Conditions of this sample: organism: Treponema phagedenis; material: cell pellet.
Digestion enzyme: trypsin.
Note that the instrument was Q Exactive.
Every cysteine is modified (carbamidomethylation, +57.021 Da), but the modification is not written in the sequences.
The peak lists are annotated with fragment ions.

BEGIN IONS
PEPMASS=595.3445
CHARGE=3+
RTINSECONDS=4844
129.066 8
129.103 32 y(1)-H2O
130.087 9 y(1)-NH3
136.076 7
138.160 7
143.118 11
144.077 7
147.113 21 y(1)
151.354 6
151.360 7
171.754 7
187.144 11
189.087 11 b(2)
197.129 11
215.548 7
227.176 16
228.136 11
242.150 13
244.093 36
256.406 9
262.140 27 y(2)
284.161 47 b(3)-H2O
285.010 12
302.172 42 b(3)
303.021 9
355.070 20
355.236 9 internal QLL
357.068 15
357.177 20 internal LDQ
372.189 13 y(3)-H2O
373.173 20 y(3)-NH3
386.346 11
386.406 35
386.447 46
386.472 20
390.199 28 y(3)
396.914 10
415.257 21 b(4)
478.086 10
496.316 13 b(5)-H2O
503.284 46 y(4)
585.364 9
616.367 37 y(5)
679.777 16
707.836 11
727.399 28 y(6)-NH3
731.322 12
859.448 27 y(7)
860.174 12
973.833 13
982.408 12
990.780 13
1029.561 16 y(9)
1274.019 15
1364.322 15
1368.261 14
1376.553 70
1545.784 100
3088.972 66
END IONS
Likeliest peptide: TSLLVQLGLDQLLQDK (confidence 0.99)
PTMs: none
Theoretical neutral mass: 1783.0091 Da
Mass error: +1.4 ppm
Cleavages seen: 10 of 15
From protein: Uncharacterized protein (FUT82_09835, A0A0B7GVI6)
Observed mass: 1783.012 Da
Residues the ladder does not order: T1-S2, V5-L7, G8-L9, D10-Q11